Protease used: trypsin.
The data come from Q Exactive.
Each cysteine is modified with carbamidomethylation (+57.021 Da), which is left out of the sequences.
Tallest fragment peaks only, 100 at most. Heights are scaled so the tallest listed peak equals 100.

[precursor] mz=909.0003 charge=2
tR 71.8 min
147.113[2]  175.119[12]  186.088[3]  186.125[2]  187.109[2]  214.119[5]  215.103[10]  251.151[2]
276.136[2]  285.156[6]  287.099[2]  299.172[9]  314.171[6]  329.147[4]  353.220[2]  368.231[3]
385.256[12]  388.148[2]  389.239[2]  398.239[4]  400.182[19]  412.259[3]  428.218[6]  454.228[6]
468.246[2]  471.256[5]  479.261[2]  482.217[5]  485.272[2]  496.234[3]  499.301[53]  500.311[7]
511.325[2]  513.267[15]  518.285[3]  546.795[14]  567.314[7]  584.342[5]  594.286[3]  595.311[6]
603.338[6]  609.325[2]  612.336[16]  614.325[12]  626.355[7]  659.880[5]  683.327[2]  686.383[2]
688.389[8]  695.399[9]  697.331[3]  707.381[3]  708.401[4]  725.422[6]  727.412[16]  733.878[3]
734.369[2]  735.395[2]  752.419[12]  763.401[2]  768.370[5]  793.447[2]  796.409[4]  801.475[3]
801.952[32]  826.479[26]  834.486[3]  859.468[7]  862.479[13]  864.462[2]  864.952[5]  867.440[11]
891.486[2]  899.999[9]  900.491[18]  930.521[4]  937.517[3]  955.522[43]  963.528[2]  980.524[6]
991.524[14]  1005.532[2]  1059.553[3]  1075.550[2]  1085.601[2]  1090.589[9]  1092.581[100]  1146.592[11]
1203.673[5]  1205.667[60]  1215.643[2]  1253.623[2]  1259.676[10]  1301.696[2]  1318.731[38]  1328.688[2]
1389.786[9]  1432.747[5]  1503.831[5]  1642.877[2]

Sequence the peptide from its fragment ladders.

The precursor ion at m/z 909.0003 carries charge 2+, so its neutral mass is 1815.986 Da.

y fragments, read from the C-terminus, starting with one water and one proton (19.018):
y1 175.119: +156.101 = R
y3 385.256: +210.137 = possibly L/I + P (order not shown)
y4 499.301: +114.045 = N
y5 614.325: +115.024 = D
y6 727.412: +113.087 = L/I
y7 826.479: +99.067 = V
y8 955.522: +129.043 = E
y9 1092.581: +137.059 = H
y10 1205.667: +113.086 = L/I
y12 1389.786: +184.119 = possibly A + L/I (order not shown)
y13 1503.831: +114.045 = N
Last y -> MH+ (whole peptide): 313.16 = a stretch of undetermined residues

From a start of one proton (1.007), the b ions read from the N-terminal end:
b2 215.103: +214.096 = possibly D + V (order not shown)
b3 314.171: +99.068 = V
b4 428.218: +114.047 = N
b6 612.336: +184.118 = possibly A + L/I (order not shown)
b7 725.422: +113.086 = L/I
b8 862.479: +137.057 = H
b9 991.524: +129.045 = E
b10 1090.589: +99.065 = V
b11 1203.673: +113.084 = L/I
b13 1432.747: +229.074 = possibly D + N (order not shown)
b15 1642.877: +210.130 = possibly L/I + P (order not shown)
The last b ion falls 156.11 short of MH+ minus water, which corresponds to R

Partial sequence: [214.096 Da]VN[184.118 Da]LHEVLDN[210.130 Da]R. Each L may be isoleucine.

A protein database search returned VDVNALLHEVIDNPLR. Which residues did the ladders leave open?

214.096 Da is VD, whose residues add up to 214.095.
184.118 Da is AL, whose residues add up to 184.121.
210.130 Da is PL, whose residues add up to 210.137.
Calculated mass 1815.984 Da; observed 1815.986 Da.

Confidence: 0.99
Peak identities:
m/z 175.119: y1
m/z 186.088: internal-NA
m/z 186.125: internal-VN-28
m/z 187.109: a2
m/z 214.119: internal-VN
m/z 215.103: b2
m/z 251.151: internal-LH
m/z 285.156: internal-VNA
m/z 299.172: internal-NAL
m/z 314.171: b3
m/z 329.147: internal-DVN
m/z 368.231: y3-17
m/z 385.256: y3
m/z 398.239: internal-VNAL
m/z 400.182: internal-DVNA
m/z 412.259: internal-NALL
m/z 428.218: b4
m/z 479.261: internal-LHEV
m/z 499.301: y4
m/z 500.311: y4 isotope
m/z 546.795: y9^2+
m/z 584.342: a6
m/z 595.311: b6-17
m/z 603.338: y10^2+
m/z 612.336: b6
m/z 614.325: y5
m/z 659.880: y11^2+
m/z 695.399: y12^2+
m/z 708.401: b7-17
m/z 725.422: b7
m/z 727.412: y6
m/z 752.419: y13^2+
m/z 793.447: y14-17^2+
m/z 801.952: y14^2+
m/z 826.479: y7
m/z 834.486: a8
m/z 859.468: y15^2+
m/z 862.479: b8
m/z 899.999: precursor-18^2+
m/z 900.491: precursor-17^2+
m/z 937.517: y8-18
m/z 955.522: y8
m/z 963.528: a9
m/z 991.524: b9
m/z 1075.550: y9-17
m/z 1090.589: b10
m/z 1092.581: y9
m/z 1203.673: b11
m/z 1205.667: y10
m/z 1389.786: y12
m/z 1432.747: b13
m/z 1503.831: y13
m/z 1642.877: b15